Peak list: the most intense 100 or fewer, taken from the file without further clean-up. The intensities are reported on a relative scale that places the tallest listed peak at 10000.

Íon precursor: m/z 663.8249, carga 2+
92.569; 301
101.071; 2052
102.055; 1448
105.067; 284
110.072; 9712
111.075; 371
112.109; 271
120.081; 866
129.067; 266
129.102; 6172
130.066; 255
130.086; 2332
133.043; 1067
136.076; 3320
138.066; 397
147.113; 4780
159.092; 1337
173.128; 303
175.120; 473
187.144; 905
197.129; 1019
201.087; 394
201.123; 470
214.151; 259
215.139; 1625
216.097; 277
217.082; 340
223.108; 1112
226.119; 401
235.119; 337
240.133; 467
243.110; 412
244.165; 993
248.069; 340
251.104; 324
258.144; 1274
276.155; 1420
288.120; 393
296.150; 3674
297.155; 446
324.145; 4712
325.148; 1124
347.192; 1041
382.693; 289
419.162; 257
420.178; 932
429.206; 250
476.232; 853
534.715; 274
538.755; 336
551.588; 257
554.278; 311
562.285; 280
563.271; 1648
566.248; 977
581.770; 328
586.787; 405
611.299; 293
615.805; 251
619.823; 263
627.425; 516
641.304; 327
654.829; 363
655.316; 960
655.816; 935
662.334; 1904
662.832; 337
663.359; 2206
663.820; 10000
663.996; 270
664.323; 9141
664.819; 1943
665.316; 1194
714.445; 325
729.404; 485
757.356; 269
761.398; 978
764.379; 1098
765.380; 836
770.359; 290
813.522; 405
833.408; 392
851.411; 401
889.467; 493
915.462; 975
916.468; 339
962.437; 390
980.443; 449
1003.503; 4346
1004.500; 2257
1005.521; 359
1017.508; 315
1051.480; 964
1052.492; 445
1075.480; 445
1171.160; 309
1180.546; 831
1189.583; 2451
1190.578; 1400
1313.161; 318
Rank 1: HWNQVVSEAEK
Reliability: 0.99
Runners-up: none found
Formula: C58H87N17O19; Mass error: -0.9 ppm; Share of listed intensity explained: 76%; Bonds covered: 9 of 10; Protein match: All trans-polyprenyl-diphosphate synthase PDSS2 (PDSS2, Q86YH6); Protein positions: 48-58; Species: Homo sapiens; Neutral mass: 1325.635 Da
Ion assignments:
- imm Q, 101.071
- imm E, 102.055
- imm H, 110.072
- imm H isotope, 111.075
- y1-H2O, 129.102
- y1-NH3, 130.086
- y1, 147.113
- imm W, 159.092
- EA internal, 201.087
- SE internal, 217.082
- NQ internal, 243.110
- y2-H2O, 258.144
- y2, 276.155
- SEA internal, 288.120
- a2, 296.150
- a2 isotope, 297.155
- b2, 324.145
- b2 isotope, 325.148
- y3, 347.192
- b6++, 382.693
- b3-H2O, 420.178
- y4, 476.232
- y5, 563.271
- b4, 566.248
- b10-H2O++, 581.770
- y10-NH3++, 586.787
- precursor-H2O++, 654.829
- precursor-NH3++, 655.316
- precursor-NH3++ isotope, 655.816
- precursor++, 663.820
- precursor++ isotope, 664.323
- precursor++ 2nd isotope, 664.819
- precursor++ 3rd isotope, 665.316
- y7, 761.398
- b6, 764.379
- b6 isotope, 765.380
- b7-H2O, 833.408
- b7, 851.411
- y8, 889.467
- b8-H2O, 962.437
- b8, 980.443
- y9, 1003.503
- y9 isotope, 1004.500
- b9, 1051.480
- b9 isotope, 1052.492
- b10, 1180.546
- y10, 1189.583
- y10 isotope, 1190.578

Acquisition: The analysed material came from Homo sapiens. Experimental condition: run type: fraction series; strain: Hep3B; material: cells; health: hepatocellular carcinoma; method: Q Exactive, data-dependent LC-MS/MS; fraction: fraction 23. Fragmentation was carried out by HCD.